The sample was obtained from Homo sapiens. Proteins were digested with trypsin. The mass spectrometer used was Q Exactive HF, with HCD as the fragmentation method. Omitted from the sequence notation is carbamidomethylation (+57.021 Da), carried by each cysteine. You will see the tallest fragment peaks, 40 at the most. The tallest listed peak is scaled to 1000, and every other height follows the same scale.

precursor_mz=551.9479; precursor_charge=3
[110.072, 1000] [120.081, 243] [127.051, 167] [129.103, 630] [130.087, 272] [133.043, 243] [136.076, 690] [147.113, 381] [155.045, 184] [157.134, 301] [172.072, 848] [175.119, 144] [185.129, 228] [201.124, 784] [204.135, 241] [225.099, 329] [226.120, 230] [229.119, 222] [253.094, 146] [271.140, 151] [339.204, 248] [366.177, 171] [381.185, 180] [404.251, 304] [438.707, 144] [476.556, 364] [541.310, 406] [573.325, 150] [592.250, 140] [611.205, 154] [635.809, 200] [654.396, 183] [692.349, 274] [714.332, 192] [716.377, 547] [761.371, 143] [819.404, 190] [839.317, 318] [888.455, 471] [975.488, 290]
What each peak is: y1 +K = 147.113, y5 = 573.325, y8 +PMS = 888.455, y9 +S = 975.488, y12(2+) +ASH = 635.809, y13(2+) +L = 692.349, b2 +GN = 172.072, b3 +V = 271.140, y1-18 = 129.103, y1-17 = 130.087, b2-17 = 155.045, immonium H = 110.072
Rank 1: GNVLASHSPMSPESIK - high
Formula: C70H116N20O24S
Calculated mass: 1652.8192 Da
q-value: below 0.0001
From protein: Dedicator of cytokinesis protein 3 (DOCK3, Q8IZD9)